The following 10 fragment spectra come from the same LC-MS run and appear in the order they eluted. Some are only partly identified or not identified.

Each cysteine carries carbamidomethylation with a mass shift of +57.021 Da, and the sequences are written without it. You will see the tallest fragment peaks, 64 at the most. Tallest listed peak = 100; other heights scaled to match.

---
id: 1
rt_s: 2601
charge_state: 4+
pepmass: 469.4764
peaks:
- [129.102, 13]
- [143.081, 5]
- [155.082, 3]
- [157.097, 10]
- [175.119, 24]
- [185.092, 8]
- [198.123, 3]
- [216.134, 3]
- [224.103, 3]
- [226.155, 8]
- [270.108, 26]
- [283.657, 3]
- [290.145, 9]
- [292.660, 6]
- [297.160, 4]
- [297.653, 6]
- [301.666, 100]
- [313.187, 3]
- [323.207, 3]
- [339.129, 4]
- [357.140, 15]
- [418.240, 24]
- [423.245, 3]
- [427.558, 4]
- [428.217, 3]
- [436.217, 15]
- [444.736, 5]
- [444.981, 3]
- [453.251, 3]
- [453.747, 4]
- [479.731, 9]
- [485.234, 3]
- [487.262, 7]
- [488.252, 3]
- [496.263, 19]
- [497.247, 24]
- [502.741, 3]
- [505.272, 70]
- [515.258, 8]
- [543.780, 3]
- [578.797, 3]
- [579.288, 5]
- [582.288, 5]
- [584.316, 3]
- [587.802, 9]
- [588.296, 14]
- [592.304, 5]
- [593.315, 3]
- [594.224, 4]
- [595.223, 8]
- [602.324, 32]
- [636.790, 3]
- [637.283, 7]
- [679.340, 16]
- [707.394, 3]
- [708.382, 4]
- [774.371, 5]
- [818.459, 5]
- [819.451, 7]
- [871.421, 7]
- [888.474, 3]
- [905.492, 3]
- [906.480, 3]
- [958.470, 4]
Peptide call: no peptide assigned
Neutral mass: 1873.876 Da

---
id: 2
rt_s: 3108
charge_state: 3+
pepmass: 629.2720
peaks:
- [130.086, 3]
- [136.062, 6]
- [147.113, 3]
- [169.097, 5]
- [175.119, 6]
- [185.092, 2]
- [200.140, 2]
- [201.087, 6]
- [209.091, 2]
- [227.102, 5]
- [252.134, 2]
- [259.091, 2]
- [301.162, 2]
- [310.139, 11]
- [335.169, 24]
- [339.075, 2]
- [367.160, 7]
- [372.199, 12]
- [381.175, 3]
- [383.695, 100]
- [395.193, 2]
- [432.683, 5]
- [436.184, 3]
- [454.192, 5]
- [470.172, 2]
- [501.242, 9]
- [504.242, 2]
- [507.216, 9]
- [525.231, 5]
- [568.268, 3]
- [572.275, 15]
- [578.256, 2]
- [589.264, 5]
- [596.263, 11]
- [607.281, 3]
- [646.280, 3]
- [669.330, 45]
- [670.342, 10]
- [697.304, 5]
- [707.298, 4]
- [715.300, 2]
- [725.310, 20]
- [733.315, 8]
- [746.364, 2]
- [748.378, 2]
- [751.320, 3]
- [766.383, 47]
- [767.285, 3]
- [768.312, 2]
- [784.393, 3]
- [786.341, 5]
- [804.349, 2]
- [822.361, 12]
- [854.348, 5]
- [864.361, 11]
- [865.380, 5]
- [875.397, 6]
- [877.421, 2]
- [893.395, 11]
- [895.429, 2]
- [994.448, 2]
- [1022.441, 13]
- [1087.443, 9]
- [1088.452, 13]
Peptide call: EPAPPN(+0.98)GSAAEPPAEAGS(+79.97)R (90%)
Precursor mass error: +2.7 ppm
Neutral mass: 1884.794 Da
Annotated peaks:
internal PA: 169.10
y1: 175.12
internal AE: 201.09
b2-H2O: 209.09
b2: 227.10
y3-H3PO4: 301.16
internal PPN(+0.98): 310.14
y7-H3PO4^2: 335.17
internal PPN(+0.98)G: 367.16
y4-H3PO4: 372.20
internal APPN(+0.98): 381.18
y8-H3PO4^2: 383.70
b4: 395.19
y8^2: 432.68
internal PPN(+0.98)GS: 454.19
y4: 470.17
y5-H3PO4: 501.24
internal PPN(+0.98)GSA: 525.23
y6-H3PO4: 572.28
b6-H2O: 589.26
b7-H2O: 646.28
y7-H3PO4: 669.33
b8-H2O: 733.32
b8: 751.32
y8-H3PO4: 766.38
b9-H2O: 804.35
b9: 822.36
y8: 864.36
b10-H2O: 875.40
b10: 893.40
y9-H3PO4: 895.43
a11: 994.45
b11: 1022.44

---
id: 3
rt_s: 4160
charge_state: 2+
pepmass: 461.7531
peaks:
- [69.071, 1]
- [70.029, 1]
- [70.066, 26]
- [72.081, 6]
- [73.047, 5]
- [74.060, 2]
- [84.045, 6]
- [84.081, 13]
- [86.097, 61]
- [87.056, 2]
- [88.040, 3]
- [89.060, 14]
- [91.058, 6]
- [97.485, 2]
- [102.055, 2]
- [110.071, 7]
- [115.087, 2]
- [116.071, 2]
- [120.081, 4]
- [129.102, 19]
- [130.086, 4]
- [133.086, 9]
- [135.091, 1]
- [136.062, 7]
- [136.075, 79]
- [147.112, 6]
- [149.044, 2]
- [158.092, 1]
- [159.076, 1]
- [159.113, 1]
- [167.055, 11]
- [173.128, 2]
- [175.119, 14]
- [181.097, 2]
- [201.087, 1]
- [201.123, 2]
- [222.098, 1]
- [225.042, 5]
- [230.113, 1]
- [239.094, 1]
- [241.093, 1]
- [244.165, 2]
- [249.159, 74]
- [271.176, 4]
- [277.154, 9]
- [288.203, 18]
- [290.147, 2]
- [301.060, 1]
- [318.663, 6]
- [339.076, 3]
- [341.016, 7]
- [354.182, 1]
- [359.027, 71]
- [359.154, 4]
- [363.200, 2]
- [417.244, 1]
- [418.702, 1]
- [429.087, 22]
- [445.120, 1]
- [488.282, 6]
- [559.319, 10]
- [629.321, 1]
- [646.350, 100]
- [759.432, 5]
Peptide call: YISAAELR (99%)
Precursor mass error: -0.4 ppm
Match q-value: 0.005
Neutral mass: 921.492 Da
Annotated peaks:
immonium E-H2O: 84.05
immonium L/I: 86.10
immonium E: 102.06
immonium Y: 136.08
y1-NH3: 158.09
internal SA: 159.08
internal IS-CO: 173.13
y1: 175.12
internal AE: 201.09
internal IS: 201.12
internal SAA: 230.11
a2: 249.16
y2-NH3: 271.18
b2: 277.15
y2: 288.20
internal SAAE: 359.15
y3: 417.24
y4: 488.28
y5: 559.32
y6-NH3: 629.32
y6: 646.35
y7: 759.43

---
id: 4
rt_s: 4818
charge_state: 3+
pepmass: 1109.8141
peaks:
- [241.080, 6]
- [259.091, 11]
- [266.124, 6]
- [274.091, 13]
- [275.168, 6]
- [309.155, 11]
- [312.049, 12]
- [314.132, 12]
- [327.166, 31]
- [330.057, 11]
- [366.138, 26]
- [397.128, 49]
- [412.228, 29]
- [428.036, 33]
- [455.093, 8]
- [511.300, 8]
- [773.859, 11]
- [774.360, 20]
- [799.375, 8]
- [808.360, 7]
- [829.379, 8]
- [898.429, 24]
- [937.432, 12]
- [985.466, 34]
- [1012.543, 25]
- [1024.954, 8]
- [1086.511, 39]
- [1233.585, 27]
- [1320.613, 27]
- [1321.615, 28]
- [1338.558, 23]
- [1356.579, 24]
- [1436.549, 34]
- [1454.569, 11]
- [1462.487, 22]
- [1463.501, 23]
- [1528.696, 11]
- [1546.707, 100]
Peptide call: TNSDS(+79.97)ALHQSTMTPTQPESFTSGSQDVHQK at M+1 (25%) / TNS(+79.97)DSALHQSTMTPTQPESFTSGSQDVHQK at M+1 (25%) / T(+79.97)NSDSALHQSTMTPTQPESFTSGSQDVHQK at M+1 (15%) / TNSDSALHQS(+79.97)TMTPTQPESFTSGSQDVHQK at M+1 (10%)
Neutral mass: 3326.420 Da (M+1 peak)
Annotated peaks under the best match:
internal HQ: 266.12
y2: 275.17
internal PTQ-H2O: 309.16
internal PES: 314.13
internal PTQ: 327.17
y3: 412.23
y4: 511.30
y14^2: 773.86
y14^2 isotope: 774.36
b8-H3PO4: 808.36
y15-NH3^2: 829.38
y8: 898.43
y9: 985.47
y10: 1086.51
y11: 1233.59
y12: 1320.61
y12 isotope: 1321.62
b13-H3PO4: 1356.58
b13-H2O: 1436.55
b13: 1454.57
y14-H2O: 1528.70
y14: 1546.71

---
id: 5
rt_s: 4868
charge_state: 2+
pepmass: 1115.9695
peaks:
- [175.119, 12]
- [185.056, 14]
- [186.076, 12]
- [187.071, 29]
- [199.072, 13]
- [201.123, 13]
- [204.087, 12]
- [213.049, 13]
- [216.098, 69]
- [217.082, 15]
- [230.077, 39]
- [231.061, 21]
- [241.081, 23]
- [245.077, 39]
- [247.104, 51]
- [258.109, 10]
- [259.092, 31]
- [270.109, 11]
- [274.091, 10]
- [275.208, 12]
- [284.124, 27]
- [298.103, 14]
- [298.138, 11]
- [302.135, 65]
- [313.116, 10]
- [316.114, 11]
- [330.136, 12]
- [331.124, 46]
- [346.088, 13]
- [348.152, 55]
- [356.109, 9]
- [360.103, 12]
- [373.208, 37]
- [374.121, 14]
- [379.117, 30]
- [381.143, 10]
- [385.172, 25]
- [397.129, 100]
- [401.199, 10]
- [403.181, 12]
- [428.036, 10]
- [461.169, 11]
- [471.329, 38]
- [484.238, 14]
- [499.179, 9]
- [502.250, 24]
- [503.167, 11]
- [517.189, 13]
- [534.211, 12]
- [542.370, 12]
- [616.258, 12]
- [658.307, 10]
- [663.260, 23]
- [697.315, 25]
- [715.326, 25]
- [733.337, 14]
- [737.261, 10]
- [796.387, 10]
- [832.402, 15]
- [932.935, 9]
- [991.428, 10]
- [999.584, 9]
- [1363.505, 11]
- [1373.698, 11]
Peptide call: VSDVTSSGVQSFDEEEGETNN at M+1 (90%)
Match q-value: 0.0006
Neutral mass: 2229.924 Da (M+1 peak)
Annotated peaks:
y2-NH3: 230.08
y2: 247.10
b3-H2O: 284.12
internal EEG-H2O: 298.10
b3: 302.14
internal EEG: 316.11
y3-H2O: 330.14
y3-NH3: 331.12
y3: 348.15
internal DEE-H2O: 356.11
a4: 373.21
internal DEE: 374.12
b4: 401.20
internal SDVT: 403.18
b5-H2O: 484.24
b5: 502.25
y5-NH3: 517.19
y5: 534.21
b7-H2O: 658.31
y6: 663.26
b8-H2O: 715.33
b8: 733.34
b9: 832.40

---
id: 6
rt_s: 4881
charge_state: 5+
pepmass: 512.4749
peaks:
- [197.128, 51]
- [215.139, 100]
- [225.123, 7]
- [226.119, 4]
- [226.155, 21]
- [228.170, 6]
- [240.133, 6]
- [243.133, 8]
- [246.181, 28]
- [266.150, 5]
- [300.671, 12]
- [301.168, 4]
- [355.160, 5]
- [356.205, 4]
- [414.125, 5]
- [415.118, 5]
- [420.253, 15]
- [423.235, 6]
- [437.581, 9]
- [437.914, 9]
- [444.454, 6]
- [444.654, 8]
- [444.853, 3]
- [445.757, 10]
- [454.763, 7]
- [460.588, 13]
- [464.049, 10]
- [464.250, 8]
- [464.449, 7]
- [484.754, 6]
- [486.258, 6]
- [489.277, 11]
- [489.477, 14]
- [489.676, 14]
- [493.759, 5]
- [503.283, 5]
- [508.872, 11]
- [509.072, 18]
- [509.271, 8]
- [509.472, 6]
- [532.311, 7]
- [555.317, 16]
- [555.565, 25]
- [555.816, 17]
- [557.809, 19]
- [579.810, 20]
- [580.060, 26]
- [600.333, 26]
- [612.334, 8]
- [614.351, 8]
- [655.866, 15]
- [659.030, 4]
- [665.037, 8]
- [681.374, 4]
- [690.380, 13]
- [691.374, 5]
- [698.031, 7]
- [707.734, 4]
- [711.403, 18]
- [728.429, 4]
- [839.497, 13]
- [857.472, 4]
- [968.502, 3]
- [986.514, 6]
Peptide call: no confident match
Neutral mass: 2557.338 Da

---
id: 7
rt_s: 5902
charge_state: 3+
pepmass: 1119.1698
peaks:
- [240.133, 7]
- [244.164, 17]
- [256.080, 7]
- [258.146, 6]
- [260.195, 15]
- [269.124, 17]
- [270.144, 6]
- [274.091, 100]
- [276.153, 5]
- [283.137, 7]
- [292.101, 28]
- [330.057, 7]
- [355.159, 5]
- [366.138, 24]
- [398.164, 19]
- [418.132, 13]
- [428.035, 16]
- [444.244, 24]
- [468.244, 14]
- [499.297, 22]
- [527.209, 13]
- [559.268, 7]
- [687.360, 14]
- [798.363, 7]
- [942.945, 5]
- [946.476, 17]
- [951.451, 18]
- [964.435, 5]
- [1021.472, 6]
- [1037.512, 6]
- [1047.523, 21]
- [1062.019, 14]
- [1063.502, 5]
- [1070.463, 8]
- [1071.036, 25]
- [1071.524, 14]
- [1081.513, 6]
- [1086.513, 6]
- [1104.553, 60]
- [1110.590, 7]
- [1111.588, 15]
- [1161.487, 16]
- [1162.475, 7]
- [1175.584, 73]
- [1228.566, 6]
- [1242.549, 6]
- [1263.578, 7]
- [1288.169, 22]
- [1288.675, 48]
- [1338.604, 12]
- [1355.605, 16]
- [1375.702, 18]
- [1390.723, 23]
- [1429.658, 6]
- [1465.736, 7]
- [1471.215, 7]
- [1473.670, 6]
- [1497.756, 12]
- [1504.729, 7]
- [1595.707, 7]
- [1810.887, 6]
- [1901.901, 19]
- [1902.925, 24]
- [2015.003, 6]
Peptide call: AAGS(+79.97)PSSSDQDEKLPGQDESIAGTSEQNDILK at M+1 (65%) / AAGSPSS(+79.97)SDQDEKLPGQDESIAGTSEQNDILK at M+1 (10%) / AAGSPSSS(+79.97)DQDEKLPGQDESIAGTSEQNDILK at M+1 (10%) / AAGSPS(+79.97)SSDQDEKLPGQDESIAGTSEQNDILK at M+1 (5%)
Neutral mass: 3354.488 Da (M+1 peak)
Annotated peaks under the best match:
y2: 260.20
b4-H3PO4: 269.12
internal PGQ: 283.14
internal PGQD: 398.16
internal PGQDE: 527.21
y18-NH3^2: 942.95
y8: 946.48
y18^2: 951.45
y9: 1047.52
y10: 1104.55
y11: 1175.58
y12: 1288.68
b14-H3PO4: 1355.61
y13: 1375.70
y14: 1504.73
b31-H2O^2: 1595.71
y18: 1901.90
y19: 2015.00

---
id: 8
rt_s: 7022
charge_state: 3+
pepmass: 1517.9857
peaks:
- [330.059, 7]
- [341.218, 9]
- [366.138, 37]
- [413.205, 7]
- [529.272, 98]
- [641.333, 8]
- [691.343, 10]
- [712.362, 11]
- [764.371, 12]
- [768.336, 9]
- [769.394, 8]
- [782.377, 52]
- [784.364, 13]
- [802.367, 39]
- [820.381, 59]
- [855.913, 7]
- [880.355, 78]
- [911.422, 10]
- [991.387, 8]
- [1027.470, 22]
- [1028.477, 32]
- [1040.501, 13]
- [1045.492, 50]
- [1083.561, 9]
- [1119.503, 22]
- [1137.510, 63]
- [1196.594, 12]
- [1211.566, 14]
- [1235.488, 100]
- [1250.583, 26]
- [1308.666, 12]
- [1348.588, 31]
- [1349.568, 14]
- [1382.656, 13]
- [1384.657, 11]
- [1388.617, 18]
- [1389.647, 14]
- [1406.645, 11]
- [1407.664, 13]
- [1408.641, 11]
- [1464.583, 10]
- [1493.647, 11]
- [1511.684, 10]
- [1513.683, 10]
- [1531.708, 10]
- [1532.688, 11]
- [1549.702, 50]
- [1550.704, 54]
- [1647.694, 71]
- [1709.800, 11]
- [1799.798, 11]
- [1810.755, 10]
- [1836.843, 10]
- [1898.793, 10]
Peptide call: EFQTGKEPQPS(+79.97)PPAQETGYSTLAQSYPSDLPEEPSS(+79.97)PQER at M+2 (55%) / EFQTGKEPQPS(+79.97)PPAQETGYSTLAQSYPSDLPEEPS(+79.97)SPQER at M+2 (10%) / EFQTGKEPQPSPPAQETGYS(+79.97)TLAQSYPSDLPEEPSS(+79.97)PQER at M+2 (5%)
Neutral mass: 4550.935 Da (M+2 peak)
Annotated peaks under the best match:
internal PSDL: 413.21
y4: 529.27
b6: 691.34
y7-H3PO4: 782.38
b7-H2O: 802.37
b7: 820.38
y7: 880.36
y8-H3PO4: 911.42
y8-H2O: 991.39
b9-H2O: 1027.47
b9-NH3: 1028.48
b9: 1045.49
y10-H3PO4: 1137.51
b11-H3PO4: 1211.57
y10: 1235.49
y11-H3PO4: 1250.58
y11: 1348.59
y14-H3PO4: 1549.70
y14-H3PO4 isotope: 1550.70
y14: 1647.69
y16-H3PO4: 1799.80
y15: 1810.76

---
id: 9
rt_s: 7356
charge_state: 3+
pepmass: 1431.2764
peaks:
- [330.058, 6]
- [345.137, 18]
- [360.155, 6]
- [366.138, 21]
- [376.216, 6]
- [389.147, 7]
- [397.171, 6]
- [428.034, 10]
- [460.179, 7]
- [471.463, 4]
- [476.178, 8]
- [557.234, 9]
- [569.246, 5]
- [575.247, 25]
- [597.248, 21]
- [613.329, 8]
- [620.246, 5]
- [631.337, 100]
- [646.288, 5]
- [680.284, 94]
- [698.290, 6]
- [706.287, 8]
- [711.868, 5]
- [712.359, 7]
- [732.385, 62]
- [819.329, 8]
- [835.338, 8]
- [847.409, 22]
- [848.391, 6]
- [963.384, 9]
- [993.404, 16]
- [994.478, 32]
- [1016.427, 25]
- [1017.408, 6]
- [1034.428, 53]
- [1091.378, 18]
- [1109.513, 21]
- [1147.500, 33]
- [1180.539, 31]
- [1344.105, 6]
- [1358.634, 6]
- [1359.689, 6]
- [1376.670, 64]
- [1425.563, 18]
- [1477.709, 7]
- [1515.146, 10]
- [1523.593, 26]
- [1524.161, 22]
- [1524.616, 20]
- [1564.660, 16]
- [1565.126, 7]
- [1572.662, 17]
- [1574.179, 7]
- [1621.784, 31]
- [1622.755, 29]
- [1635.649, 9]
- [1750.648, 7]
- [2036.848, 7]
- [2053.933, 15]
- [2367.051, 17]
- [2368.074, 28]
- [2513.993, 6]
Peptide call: SQEMVMEQAIPPDSAET(+79.97)PTDSETDGSTPVADFDTPGTTQK at M+1 (55%) / SQEMVMEQAIPPDS(+79.97)AETPTDSETDGSTPVADFDTPGTTQK at M+1 (35%)
Neutral mass: 4290.807 Da (M+1 peak)
Annotated peaks under the best match:
b3: 345.14
internal EMV: 360.16
y3: 376.22
internal QEM: 389.15
internal PPDS: 397.17
b4: 476.18
b5-H2O: 557.23
b5: 575.25
internal PPDSAE: 597.25
y6-H2O: 613.33
y6: 631.34
b6: 706.29
y7: 732.39
b7: 835.34
y8: 847.41
b8: 963.38
y9: 994.48
b9-H2O: 1016.43
b9-NH3: 1017.41
b9: 1034.43
y10: 1109.51
b10: 1147.50
y11: 1180.54
y13-H2O: 1358.63
y13: 1376.67
y14: 1477.71
y29-H2O^2: 1515.15
y30^2: 1572.66
y16: 1621.78
y20: 2053.93
y23: 2367.05
y23 isotope: 2368.07

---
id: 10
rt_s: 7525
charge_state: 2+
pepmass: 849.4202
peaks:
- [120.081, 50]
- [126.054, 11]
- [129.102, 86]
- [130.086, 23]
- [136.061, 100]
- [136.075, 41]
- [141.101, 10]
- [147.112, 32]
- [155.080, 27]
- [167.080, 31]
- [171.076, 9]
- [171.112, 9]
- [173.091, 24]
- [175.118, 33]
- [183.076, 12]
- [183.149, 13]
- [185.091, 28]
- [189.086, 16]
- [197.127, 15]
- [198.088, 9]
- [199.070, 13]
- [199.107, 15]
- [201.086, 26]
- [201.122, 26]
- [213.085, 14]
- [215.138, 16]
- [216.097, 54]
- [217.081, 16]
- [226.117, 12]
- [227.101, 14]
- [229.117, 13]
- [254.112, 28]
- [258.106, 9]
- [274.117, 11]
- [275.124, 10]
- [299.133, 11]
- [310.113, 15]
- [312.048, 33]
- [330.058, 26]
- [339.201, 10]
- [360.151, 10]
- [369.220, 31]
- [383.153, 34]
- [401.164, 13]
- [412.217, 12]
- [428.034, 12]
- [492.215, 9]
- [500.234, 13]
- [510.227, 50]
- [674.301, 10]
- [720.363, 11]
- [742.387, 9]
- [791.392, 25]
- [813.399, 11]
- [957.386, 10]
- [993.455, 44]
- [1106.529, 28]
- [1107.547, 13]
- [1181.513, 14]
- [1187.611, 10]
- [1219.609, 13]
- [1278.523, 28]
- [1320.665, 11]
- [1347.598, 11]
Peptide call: GHDLSPLASDILTNTSG (99%)
Precursor mass error: -0.6 ppm
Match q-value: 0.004
Neutral mass: 1696.826 Da
Annotated peaks:
b3: 310.11
y4-H2O: 360.15
b5-H2O: 492.22
b5: 510.23
b7: 720.36
b8: 791.39
b10: 993.46
b11: 1106.53
b12: 1219.61
b13: 1320.67

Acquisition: Species in the dataset: Macaca mulatta and Rattus norvegicus. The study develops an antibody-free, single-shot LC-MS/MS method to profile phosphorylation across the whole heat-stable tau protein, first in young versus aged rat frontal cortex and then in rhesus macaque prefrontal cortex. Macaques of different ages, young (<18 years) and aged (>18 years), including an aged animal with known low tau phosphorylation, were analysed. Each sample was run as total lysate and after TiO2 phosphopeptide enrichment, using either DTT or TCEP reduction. The sample: material: dorsolateral prefrontal cortex; time: 28.6 years of age; age group: aged; extract: heat-stable fraction, TiO2 phosphopeptide enrichment. Enzyme used for proteolysis: trypsin. The mass spectrometer was Q Exactive.